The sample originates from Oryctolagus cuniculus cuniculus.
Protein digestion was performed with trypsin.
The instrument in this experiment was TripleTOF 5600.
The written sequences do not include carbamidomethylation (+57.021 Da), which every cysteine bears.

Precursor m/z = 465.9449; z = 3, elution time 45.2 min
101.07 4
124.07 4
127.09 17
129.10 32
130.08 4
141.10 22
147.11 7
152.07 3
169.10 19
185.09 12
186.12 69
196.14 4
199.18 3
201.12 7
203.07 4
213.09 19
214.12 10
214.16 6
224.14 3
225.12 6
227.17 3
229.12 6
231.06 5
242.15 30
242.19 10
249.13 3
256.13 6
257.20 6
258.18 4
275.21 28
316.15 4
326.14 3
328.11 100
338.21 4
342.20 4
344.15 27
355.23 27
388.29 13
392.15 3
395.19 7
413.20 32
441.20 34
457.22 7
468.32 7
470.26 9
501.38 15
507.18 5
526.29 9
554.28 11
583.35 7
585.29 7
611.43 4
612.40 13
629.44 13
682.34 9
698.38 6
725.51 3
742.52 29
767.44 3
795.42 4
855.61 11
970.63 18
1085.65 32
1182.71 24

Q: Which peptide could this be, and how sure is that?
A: NVPDDILQLLKK
Confidence: very high

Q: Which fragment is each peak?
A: 101.07 [Q immonium]; 129.10 [y1-H2O]; 130.08 [y1-NH3]; 147.11 [y1]; 186.12 [a2]; 214.12 [b2]; 258.18 [y2-NH3]; 275.21 [y2]; 328.11 [internal-PDD]; 342.20 [internal-DIL]; 344.15 [internal-DDI]; 355.23 [internal-ILQ]; 388.29 [y3]; 441.20 [internal-PDDI]; 468.32 [internal-ILQL]; 501.38 [y4]; 554.28 [internal-PDDIL]; 583.35 [y10-NH3^2]; 612.40 [y5-NH3]; 629.44 [y5]; 742.52 [y6]; 855.61 [y7]; 970.63 [y8]; 1085.65 [y9]; 1182.71 [y10]

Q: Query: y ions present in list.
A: y1, y2, y3, y4, y5, y6, y7, y8, y9 and y10.

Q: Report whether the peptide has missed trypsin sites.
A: Number missed: 1, directly after K11.